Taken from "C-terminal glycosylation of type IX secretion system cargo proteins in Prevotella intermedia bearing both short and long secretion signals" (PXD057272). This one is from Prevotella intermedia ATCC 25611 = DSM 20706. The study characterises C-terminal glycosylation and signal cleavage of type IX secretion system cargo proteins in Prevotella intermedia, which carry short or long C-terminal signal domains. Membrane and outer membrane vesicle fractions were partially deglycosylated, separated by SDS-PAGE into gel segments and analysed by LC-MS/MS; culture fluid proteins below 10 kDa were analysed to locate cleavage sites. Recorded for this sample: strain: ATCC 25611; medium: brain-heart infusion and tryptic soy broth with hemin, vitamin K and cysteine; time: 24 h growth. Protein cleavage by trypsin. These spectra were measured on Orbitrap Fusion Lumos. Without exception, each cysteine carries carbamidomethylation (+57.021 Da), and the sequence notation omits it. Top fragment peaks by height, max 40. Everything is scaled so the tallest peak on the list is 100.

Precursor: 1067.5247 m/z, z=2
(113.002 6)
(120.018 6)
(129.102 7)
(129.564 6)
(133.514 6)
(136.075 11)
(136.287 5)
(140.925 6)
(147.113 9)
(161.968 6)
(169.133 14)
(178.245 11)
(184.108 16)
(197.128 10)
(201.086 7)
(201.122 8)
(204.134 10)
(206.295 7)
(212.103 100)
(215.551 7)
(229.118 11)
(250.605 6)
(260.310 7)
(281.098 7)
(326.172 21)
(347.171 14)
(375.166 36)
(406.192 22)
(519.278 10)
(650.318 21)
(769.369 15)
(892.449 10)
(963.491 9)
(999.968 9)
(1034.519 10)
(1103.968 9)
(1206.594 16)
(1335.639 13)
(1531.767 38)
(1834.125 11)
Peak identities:
* 147.113 = y(1)
* 204.134 = y(2)
* 406.192 = y(4)
* 519.278 = y(5)
* 650.318 = y(6)
* 892.449 = y(8)
* 963.491 = y(9)
* 1034.519 = y(10)
* 1206.594 = y(12)
* 1335.639 = y(13)
* 1531.767 = y(15)
* 229.118 = b(2)
* 326.172 = b(3)
* 129.102 = y(1)-H2O
* 201.122 = a(2)
* 375.166 = internal-PNY
* 136.075 = immonium Y
Candidate sequences:
1. VEPNYPVEATAAEIMLSDGK [0.99]
Mods: none
Molecular formula: C93H148N22O33S
Calculated monoisotopic mass: 2133.0300 Da
Explained intensity: 47%
Backbone bonds with an ion: 13 of 19
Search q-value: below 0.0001
Measured neutral mass: 2133.035 Da
Order not shown by the fragments: V1-E2, N4-Y5, P6-V7, A9-T10, E13-I14, S17-D18